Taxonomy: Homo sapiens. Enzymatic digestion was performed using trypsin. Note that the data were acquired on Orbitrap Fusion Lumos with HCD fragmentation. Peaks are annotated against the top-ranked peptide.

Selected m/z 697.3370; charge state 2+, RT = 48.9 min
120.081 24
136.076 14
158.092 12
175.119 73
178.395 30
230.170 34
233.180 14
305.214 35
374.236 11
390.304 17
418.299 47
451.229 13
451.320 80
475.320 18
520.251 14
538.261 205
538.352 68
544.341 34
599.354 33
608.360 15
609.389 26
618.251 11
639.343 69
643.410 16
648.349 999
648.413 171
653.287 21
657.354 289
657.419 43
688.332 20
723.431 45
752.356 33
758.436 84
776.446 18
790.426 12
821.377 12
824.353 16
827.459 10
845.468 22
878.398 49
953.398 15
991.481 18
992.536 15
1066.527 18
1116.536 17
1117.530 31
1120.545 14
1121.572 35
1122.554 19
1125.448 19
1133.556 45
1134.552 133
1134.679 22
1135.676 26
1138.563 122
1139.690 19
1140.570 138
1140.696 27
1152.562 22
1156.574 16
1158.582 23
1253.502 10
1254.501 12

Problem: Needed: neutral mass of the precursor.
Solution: 1392.659 Da, calculated as (m/z − 1.00728) × 2.

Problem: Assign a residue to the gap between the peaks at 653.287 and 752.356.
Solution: Gap of 99.069 observed, consistent with residue mass 99.068 for valine (V).

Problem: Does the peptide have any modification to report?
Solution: Yes, namely a TMTpro tag on the N-terminus and phosphorylation on S3.

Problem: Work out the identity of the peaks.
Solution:
120.081 → immonium F
158.092 → y1-NH3
175.119 → y1
305.214 → intact tag
390.304 → a1
418.299 → b1
451.229 → y3
475.320 → b2
520.251 → y4-H2O
538.261 → y4
544.341 → b3-H3PO4
643.410 → b4-H3PO4
648.349 → parent-H3PO4++
653.287 → y5
688.332 → parent-H2O++
752.356 → y6
758.436 → b5-H3PO4
821.377 → y7-H3PO4
845.468 → b6-H3PO4
878.398 → y8-H3PO4
992.536 → b7-H3PO4
1121.572 → b8-H3PO4

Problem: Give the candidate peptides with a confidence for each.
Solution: [+304.2071]-LGS[+79.9663]VDSFER
Estimated probability: 0.99
Other contenders: nothing close

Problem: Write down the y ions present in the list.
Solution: y1, y3, y4, y5 and y6.

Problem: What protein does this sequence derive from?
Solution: TBC1 domain family member 4 (TBC1D4, O60343), residues 586 to 594.